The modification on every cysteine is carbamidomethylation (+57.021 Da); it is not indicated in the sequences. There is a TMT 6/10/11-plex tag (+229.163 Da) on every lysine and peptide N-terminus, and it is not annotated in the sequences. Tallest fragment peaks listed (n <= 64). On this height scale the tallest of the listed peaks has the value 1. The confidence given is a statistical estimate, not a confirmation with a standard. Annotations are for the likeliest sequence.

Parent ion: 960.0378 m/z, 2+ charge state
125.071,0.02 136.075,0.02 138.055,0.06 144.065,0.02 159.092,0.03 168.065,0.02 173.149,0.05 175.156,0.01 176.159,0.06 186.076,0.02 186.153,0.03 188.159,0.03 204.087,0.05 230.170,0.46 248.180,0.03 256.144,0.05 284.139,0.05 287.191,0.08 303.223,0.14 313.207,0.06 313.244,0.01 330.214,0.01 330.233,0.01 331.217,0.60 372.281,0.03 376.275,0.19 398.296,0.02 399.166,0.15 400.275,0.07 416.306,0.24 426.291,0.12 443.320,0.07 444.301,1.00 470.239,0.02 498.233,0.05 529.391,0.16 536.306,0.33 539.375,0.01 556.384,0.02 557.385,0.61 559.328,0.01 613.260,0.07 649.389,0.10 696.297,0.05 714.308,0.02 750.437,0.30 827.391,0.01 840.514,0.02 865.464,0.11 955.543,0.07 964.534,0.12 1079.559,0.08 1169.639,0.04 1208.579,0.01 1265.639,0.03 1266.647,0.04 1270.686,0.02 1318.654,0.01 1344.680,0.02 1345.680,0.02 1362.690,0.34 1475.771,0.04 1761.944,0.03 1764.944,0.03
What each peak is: {"376.275": "y1+ +K", "536.306": "y2+ +C", "649.389": "y3+ +I", "750.437": "y4+ +T", "865.464": "y5+ +D", "964.534": "y6+ +V", "1079.559": "y7+ +D", "1265.639": "y8+ +W", "1362.690": "y9+ +P", "1475.771": "y10+ +I", "331.217": "b1+ +T", "444.301": "b2+ +I", "557.385": "b3+ +I", "840.514": "b5+ +PW", "955.543": "b6+ +D", "1169.639": "b8+ +VD", "1270.686": "b9+ +T", "1344.680": "y9-H2O+", "426.291": "b2-H2O+", "539.375": "b3-H2O+", "303.223": "a1+", "416.306": "a2+", "529.391": "a3+", "256.144": "internal-PW-CO", "284.139": "internal-PW", "399.166": "internal-PWD", "498.233": "internal-PWDV", "613.260": "internal-PWDVD", "714.308": "internal-PWDVDT", "159.092": "immonium W", "230.170": "cleaved tag", "1266.647": "y8+ isotope", "1345.680": "y9-H2O+ isotope"}
Proposed peptides:
  TIIPWDVDTICK (confidence 99%)
Molecular formula: C82[13C]8H145N17[15N]2O24S
Monoisotopic mass: 1918.0640 Da
Cleavages seen: 11 of 11
Protein's organism: Homo sapiens
Residues the ladder does not order: none

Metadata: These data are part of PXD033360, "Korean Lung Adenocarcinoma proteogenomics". This sample is of Homo sapiens origin. Enzymatic digestion was performed using trypsin. Acquisition: HCD on Q Exactive.